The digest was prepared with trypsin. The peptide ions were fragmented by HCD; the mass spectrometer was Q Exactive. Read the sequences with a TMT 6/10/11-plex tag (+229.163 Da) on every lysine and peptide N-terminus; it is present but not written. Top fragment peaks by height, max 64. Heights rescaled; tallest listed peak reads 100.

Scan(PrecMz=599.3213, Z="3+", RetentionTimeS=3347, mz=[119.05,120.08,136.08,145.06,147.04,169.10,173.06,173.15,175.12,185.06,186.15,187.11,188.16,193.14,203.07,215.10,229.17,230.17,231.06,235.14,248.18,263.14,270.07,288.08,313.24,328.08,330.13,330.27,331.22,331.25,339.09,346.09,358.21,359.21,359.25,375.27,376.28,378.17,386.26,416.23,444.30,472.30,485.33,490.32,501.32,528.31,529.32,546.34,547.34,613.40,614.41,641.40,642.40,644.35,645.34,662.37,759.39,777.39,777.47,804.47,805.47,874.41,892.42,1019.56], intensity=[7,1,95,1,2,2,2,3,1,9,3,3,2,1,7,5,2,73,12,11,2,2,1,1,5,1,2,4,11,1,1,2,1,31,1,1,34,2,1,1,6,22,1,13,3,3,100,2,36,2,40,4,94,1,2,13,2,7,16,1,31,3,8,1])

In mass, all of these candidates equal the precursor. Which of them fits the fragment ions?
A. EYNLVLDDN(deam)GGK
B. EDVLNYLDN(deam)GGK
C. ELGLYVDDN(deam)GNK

Result: C, ELGLYVDDN(deam)GNK. b and y ions matched: 3 for A, 3 for B and 12 for C.

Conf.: 0.99
Assignments:
| m/z | ion |
|---|---|
| 136.08 | imm(Y) |
| 145.06 | internal-N(deam)G-CO |
| 173.06 | internal-N(deam)G |
| 187.11 | internal-VD-CO |
| 203.07 | internal-DD-CO |
| 215.10 | internal-VD |
| 230.17 | whole tag |
| 231.06 | internal-DD |
| 235.14 | internal-YV-CO |
| 263.14 | internal-YV |
| 288.08 | internal-DN(deam)G |
| 330.13 | internal-VDD |
| 331.22 | a1 |
| 346.09 | internal-DDN(deam) |
| 359.21 | b1 |
| 359.25 | y1-NH3 |
| 376.28 | y1 |
| 378.17 | internal-YVD |
| 444.30 | a2 |
| 472.30 | b2 |
| 490.32 | y2 |
| 501.32 | a3 |
| 529.32 | b3 |
| 547.34 | y3 |
| 614.41 | a4 |
| 642.40 | b4 |
| 644.35 | y4-H2O |
| 645.34 | y4-NH3 |
| 662.37 | y4 |
| 759.39 | y5-H2O |
| 777.39 | y5 |
| 777.47 | a5 |
| 805.47 | b5 |
| 874.41 | y6-H2O |
| 892.42 | y6 |
| 1019.56 | b7 |